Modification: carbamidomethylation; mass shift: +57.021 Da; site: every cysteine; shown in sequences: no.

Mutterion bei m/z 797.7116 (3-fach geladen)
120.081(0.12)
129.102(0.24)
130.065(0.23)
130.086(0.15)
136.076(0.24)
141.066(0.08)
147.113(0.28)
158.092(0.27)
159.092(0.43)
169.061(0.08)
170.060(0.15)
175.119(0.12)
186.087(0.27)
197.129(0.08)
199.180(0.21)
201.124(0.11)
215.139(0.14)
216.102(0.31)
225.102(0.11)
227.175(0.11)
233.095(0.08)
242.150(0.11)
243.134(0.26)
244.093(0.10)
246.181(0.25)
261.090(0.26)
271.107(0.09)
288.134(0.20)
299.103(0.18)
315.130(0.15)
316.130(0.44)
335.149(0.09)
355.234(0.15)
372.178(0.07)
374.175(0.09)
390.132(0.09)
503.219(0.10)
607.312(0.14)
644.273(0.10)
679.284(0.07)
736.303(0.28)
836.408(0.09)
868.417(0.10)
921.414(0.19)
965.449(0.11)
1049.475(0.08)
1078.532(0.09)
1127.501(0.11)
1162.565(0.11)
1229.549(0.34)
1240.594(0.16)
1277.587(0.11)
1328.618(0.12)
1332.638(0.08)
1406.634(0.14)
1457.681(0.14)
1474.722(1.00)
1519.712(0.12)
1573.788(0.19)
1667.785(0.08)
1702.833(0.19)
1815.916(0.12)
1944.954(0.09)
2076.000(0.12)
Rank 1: WEMEIEVPESSRPVDTMEVK (confidence 90%)
Mods: none
Molecular formula: C103H163N25O36S2
Intensity explained: 38%
Bonds covered: 9 of 19
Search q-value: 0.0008
Annotation: y1-H2O (129.102) | y1-NH3 (130.086) | y1 (147.113) | W immonium (159.092) | y2 (246.181) | a2 (288.134) | b2 (316.130) | internal EIE (372.178) | internal MEI (374.175) | internal EME (390.132) | internal EMEI (503.219) | y5 (607.312) | y13 (1474.722) | y14 (1573.788) | y15 (1702.833) | y16 (1815.916) | y17 (1944.954) | y18 (2076.000)

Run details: The study's record names Spodoptera frugiperda and Trichoplusia ni. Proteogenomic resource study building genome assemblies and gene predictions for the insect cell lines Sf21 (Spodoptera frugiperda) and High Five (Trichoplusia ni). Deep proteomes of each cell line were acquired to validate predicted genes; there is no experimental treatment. Experimental condition: strain: Sf21; material: cells; extract: tryptic peptides, high pH reversed-phase prefractionated; method: MaxQuant Andromeda peak list, HCD FTMS. Digestion was done with trypsin. Charge deconvolution was applied to those fragments whose charge was readable.